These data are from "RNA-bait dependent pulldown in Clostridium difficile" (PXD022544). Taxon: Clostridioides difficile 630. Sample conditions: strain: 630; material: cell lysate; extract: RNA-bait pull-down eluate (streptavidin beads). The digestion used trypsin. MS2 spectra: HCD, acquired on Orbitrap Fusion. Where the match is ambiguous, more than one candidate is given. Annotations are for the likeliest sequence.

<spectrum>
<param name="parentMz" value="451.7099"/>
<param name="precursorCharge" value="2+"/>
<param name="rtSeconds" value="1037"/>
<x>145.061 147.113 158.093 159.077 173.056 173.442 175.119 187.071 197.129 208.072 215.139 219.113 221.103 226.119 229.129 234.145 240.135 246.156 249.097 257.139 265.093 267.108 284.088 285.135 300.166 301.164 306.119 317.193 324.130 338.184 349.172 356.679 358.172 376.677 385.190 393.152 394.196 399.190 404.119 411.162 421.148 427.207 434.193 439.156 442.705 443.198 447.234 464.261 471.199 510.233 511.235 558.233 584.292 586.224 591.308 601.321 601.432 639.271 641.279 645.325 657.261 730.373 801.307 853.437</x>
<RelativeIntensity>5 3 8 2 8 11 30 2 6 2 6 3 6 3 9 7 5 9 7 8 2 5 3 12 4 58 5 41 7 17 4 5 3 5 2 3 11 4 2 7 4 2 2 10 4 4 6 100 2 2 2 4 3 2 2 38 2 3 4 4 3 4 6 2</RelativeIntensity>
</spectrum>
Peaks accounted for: 175.12 y1+ | 246.16 y2+ | 317.19 y3+ | 464.26 y4+ | 601.32 y5+ | 301.16 y5++ | 394.20 y7++ | 173.06 b2+ | 439.16 b4+ | 586.22 b5+ | 657.26 b6+ | 158.09 y1-NH3+ | 229.13 y2-NH3+ | 300.17 y3-NH3+ | 447.23 y4-NH3+ | 584.29 y5-NH3+ | 356.68 y6-H2O++ | 385.19 y7-H2O++ | 284.09 b3-H2O+ | 421.15 b4-H2O+ | 145.06 a2+ | 411.16 a4+ | 558.23 a5+ | 442.71 p-H2O++ | 443.20 p-NH3++ | 159.08 internal GE-CO | 187.07 internal GE | 219.11 internal FA | 249.10 internal EH-H2O | 257.14 internal HF-CO | 267.11 internal EH | 285.14 internal HF | 306.12 internal GEH-H2O | 324.13 internal GEH | 427.21 internal HFAA | 471.20 internal GEHF
Peptide: DGEHFAAR 0.99
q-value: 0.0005
Organism: Clostridioides difficile
Neutral mass: 901.405 Da
Order not fixed by the main ion series: none